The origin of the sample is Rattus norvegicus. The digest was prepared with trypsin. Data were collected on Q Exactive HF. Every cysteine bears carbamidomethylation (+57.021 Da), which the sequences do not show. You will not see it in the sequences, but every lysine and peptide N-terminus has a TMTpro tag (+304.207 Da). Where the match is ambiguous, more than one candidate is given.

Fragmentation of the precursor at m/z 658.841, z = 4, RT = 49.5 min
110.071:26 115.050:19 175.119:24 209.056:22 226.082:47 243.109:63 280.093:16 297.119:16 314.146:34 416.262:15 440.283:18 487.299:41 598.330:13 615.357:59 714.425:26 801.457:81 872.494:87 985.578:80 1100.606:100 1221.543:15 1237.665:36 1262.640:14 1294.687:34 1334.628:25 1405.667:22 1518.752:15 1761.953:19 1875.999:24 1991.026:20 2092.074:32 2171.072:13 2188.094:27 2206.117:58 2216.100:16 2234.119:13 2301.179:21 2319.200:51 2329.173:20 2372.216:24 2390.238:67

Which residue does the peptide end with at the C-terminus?
The residue is arginine (R).

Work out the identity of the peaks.
110.071: imm H, 175.119: y1, 416.262: y3, 487.299: y4, 598.330: y5-NH3, 615.357: y5, 714.425: y6, 801.457: y7, 872.494: y8, 985.578: y9, 1100.606: y10, 1237.665: y11, 1294.687: y12

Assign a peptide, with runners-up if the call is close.
- NQALNTDNYGHDLASVQALQR (99%)

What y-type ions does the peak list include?
y1, y3, y4, y5, y6, y7, y8, y9, y10, y11 and y12.

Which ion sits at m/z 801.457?
Ion: y7. m/z: 801.457. Corresponds to the last 7 residues (SVQALQR), charge 1+.